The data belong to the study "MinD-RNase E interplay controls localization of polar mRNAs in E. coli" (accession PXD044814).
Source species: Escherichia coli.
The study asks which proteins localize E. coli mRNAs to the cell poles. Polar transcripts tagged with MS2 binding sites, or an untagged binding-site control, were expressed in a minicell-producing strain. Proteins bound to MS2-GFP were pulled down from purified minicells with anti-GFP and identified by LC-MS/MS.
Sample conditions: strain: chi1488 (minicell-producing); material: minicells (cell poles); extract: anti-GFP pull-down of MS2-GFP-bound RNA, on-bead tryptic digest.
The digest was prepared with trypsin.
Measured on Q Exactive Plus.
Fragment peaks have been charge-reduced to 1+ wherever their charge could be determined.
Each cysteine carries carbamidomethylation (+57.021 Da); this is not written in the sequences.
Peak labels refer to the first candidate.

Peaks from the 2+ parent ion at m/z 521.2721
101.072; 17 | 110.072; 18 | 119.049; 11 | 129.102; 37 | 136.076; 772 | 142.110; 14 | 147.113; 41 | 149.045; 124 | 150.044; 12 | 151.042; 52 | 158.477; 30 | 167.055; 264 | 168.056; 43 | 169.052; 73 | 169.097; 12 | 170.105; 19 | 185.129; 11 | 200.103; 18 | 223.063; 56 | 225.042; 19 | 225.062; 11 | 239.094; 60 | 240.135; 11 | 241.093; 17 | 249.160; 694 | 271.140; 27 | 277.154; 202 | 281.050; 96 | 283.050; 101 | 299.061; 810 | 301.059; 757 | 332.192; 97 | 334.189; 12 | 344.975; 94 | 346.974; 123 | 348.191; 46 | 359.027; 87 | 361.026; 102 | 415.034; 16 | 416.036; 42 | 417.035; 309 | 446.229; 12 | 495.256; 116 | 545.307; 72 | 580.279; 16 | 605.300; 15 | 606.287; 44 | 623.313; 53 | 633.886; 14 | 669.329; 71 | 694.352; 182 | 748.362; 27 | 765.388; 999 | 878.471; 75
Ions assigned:
m/z 147.113: y1 +K
m/z 332.192: y3 +GQ
m/z 495.256: y4 +Y
m/z 623.313: y5 +Q
m/z 694.352: y6 +A
m/z 765.388: y7 +A
m/z 878.471: y8 +L
m/z 277.154: b2 +YL
m/z 348.191: b3 +A
m/z 129.102: y1-H2O
m/z 606.287: y5-NH3
m/z 748.362: y7-NH3
m/z 249.160: a2
m/z 185.129: internal LA
m/z 200.103: internal AQ
m/z 271.140: internal AAQ
m/z 101.072: imm. Q
m/z 136.076: imm. Y
Hits:
  YLAAQYGQK, 99%
PTMs: none
Molecular formula: C48H72N12O14
Theoretical neutral mass: 1040.5291 Da
Error: +0.5 ppm
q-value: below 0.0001
Species: Escherichia coli
Stretches of unproven order: G7-Q8